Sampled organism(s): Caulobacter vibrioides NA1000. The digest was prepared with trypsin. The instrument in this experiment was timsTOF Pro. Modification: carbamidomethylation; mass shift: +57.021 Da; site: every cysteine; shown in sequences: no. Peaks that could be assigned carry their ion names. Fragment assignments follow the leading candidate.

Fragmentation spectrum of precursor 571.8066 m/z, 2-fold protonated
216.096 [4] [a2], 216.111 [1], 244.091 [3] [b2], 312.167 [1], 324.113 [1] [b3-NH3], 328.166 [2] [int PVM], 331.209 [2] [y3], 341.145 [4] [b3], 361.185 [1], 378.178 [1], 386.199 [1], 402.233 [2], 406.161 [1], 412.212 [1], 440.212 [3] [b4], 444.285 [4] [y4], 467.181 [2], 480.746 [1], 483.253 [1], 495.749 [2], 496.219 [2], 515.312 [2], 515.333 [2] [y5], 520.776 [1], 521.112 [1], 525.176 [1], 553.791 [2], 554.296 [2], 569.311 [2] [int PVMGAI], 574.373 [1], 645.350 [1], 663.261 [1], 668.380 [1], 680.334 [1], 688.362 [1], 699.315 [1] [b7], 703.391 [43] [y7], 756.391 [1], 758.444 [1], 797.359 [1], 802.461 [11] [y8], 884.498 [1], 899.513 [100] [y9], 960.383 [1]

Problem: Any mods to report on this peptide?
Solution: No, nothing to report.

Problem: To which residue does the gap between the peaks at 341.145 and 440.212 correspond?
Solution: gap=99.067; residue=valine (V); residue mass=99.068

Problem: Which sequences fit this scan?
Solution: NEPVMGAIVGR (90%)